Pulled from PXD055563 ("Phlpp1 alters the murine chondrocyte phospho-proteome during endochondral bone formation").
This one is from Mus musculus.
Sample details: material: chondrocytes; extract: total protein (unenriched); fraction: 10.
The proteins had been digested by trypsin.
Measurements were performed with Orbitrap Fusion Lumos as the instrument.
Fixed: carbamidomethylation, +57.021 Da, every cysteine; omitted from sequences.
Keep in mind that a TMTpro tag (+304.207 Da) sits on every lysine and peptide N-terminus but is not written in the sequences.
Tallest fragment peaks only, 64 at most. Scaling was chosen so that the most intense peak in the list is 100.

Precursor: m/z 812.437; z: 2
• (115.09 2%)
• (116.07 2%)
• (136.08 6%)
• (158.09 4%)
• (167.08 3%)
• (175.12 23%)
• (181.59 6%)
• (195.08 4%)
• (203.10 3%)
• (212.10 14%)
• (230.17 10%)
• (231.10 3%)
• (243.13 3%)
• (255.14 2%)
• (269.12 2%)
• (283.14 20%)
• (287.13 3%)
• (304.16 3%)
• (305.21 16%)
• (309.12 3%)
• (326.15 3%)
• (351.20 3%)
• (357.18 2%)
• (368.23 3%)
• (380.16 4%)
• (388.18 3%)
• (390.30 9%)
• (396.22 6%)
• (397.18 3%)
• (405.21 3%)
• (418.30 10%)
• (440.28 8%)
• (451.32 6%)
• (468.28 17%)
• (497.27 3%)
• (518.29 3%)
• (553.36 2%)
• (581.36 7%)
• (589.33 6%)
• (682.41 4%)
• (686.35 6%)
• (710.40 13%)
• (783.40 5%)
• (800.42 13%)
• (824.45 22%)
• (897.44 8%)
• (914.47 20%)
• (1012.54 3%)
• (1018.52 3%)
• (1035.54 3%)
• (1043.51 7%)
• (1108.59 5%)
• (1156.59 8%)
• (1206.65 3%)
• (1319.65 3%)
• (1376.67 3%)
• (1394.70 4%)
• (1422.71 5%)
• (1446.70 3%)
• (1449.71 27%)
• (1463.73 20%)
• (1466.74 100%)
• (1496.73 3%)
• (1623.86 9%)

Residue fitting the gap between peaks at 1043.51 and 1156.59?
The peaks are 113.08 apart, matching leucine or isoleucine (L/I) with residue mass 113.08.

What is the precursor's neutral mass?
The m/z less the proton mass (1.00728), all multiplied by 2, is 1622.859 Da.

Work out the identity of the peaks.
y1	175.12
y2	304.16
y3	405.21
y4	518.29
y5	589.33
y7	800.42
y8	914.47
y9	1043.51
y10	1156.59
b1	468.28
b2	581.36
b3	710.40
b4	824.45
b6	1035.54
y1-17	158.09
y2-17	287.13
y3-17	388.18
y6-17	686.35
y7-17	783.40
y8-17	897.44
b6-17	1018.52
a1	440.28
a2	553.36
a3	682.41
precursor	1623.86
PNA internal	283.14
NPN internal	326.15
LEN internal	357.18
PNAL internal	396.22
NPNA internal	397.18
PNALT internal	497.27
Y immonium	136.08
cleaved tag	305.21

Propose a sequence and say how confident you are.
#1 YLENPNALTER (99%)

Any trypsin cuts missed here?
The peptide contains none.

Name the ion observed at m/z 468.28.
Peak m/z 468.28 -> b1: the first residue (Y), charge 1+.

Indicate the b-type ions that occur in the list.
b1, b2, b3, b4 and b6.

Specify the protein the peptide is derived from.
KN motif and ankyrin repeat domain-containing protein 2 (Kank2, Q8BX02), residues 596 to 606.